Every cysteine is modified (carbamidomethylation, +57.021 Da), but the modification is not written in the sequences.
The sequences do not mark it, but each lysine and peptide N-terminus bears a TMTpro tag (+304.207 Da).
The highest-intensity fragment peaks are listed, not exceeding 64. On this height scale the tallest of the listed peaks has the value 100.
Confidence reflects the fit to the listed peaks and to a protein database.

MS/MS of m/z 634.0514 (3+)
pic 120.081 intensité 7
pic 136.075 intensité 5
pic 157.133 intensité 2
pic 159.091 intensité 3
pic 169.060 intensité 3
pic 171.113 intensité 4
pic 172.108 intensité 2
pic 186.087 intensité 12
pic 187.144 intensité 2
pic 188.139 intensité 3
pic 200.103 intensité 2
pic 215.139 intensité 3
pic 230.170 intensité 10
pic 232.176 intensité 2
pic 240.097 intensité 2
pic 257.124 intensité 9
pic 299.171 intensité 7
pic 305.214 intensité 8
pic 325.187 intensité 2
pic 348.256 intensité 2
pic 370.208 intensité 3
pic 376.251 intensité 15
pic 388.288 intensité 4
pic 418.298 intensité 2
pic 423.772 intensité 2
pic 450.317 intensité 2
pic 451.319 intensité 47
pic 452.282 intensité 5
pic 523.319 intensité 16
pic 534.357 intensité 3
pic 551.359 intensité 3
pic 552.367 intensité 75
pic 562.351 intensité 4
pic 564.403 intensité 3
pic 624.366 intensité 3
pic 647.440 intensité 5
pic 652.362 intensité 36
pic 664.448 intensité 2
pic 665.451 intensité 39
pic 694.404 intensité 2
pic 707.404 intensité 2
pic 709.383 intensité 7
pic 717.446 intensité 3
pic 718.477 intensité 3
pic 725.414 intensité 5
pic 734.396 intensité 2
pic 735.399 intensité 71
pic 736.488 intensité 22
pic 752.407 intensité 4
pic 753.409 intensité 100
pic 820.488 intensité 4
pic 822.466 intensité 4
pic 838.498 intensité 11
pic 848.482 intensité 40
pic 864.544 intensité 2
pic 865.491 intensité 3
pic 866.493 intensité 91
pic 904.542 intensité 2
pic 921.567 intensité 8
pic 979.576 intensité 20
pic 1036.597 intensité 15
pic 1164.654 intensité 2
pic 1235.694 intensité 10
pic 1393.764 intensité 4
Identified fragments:
451.319: y1 +K
552.367: y2 +T
665.451: y3 +L
736.488: y4 +A
864.544: y5 +Q
921.567: y6 +G
376.251: b1 +A
523.319: b2 +F
652.362: b3 +E
753.409: b4 +T
866.493: b5 +L
979.576: b6 +L
1036.597: b7 +G
1164.654: b8 +Q
1235.694: b9 +A
534.357: y2-H2O
647.440: y3-H2O
718.477: y4-H2O
423.772: y5-H2O 2+
904.542: y6-NH3
452.282: y6-H2O 2+
735.399: b4-H2O
848.482: b5-H2O
348.256: a1
624.366: a3
725.414: a4
838.498: a5
171.113: int. LG
172.108: int. QA-CO
186.087: int. GQ
187.144: int. TL-CO
200.103: int. QA
215.139: int. TL
257.124: int. GQA
299.171: int. LGQ
370.208: int. LGQA
120.081: Imm-F
305.214: intact tag
Peptide: AFETLLGQALTK
Chance of being right: 99%
Other possibilities: n/a
Chemical formula: C75[13C]14H148N16[15N]4O24
Calculated monoisotopic mass: 1899.1326 Da
Bonds covered: 11 of 11
Precursor neutral mass: 1899.132 Da

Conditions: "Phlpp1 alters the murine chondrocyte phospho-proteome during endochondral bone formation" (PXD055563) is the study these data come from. Sample origin: Mus musculus. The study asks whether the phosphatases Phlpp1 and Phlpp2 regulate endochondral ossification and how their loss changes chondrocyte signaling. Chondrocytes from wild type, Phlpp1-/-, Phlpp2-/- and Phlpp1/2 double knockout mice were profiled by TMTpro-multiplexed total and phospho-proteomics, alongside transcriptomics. Recorded for this sample: material: chondrocytes; extract: total protein (unenriched); fraction: 09. Enzymatic digestion was performed using trypsin. Which instrument? Orbitrap Fusion Lumos.